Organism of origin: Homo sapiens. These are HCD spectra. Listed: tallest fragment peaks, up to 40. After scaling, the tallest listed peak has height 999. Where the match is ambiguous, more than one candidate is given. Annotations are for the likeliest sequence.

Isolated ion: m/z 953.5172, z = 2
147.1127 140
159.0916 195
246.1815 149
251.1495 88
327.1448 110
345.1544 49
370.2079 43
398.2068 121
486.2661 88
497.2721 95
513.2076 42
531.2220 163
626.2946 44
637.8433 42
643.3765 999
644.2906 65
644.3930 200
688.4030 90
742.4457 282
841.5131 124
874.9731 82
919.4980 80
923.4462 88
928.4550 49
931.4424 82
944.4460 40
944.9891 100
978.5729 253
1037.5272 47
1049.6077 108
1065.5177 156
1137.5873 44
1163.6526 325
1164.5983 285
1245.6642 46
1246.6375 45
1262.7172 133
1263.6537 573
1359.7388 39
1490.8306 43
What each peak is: 147.11 = y1 +K; 246.18 = y2 +V; 643.38 = y7; 742.45 = y8 +V; 841.51 = y9 +V; 978.57 = y10 +H; 1049.61 = y11 +A; 1163.65 = y12 +N; 1262.72 = y13 +V; 688.40 = y14++ +L; 1490.83 = y15 +D; 345.15 = b3 +ASW; 531.22 = b5 +AD; 928.46 = b9; 1065.52 = b10 +H; 1263.65 = b12 +VV; 327.14 = b3-H2O; 513.21 = b5-H2O; 626.29 = b6-H2O; 944.99 = precursor-NH3++; 497.27 = int(PGSGVV); 159.09 = imm W
Plausible peptides:
1) ASWADLVNAHVVPGSGVVK (confident)
Mods: none
Chemical formula: C86H136N24O25
Bond coverage: 12 of 18
Protein: Uridine 5'-monophosphate synthase (UMPS, P11172)
Organism: Homo sapiens
Precursor neutral mass: 1905.020 Da
Stretches of unproven order: A1-W3, P13-V17